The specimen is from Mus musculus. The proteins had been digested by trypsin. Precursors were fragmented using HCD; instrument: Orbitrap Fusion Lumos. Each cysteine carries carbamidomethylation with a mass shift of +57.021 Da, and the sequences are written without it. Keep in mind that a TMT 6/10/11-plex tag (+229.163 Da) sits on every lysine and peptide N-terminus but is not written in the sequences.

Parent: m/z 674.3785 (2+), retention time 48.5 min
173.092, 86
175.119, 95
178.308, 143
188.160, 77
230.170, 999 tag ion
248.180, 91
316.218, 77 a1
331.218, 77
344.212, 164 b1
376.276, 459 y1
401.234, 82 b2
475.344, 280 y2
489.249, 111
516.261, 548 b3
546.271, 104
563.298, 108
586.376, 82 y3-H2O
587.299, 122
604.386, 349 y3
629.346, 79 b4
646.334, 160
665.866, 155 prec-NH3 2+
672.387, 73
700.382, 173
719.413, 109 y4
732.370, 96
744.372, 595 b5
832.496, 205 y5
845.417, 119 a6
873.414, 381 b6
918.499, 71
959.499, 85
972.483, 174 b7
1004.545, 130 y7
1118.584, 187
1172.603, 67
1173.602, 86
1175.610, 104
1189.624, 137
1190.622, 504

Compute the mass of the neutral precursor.
1346.742 Da, calculated as (m/z − 1.00728) × 2.

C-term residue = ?
K, that is, lysine.

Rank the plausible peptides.
NGDLDEVK (99%)

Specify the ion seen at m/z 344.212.
The signal at m/z 344.212 is annotated b1: the first residue (N), charge 1+.

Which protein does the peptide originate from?
Myotrophin (Mtpn, P62774), residues 12 to 19.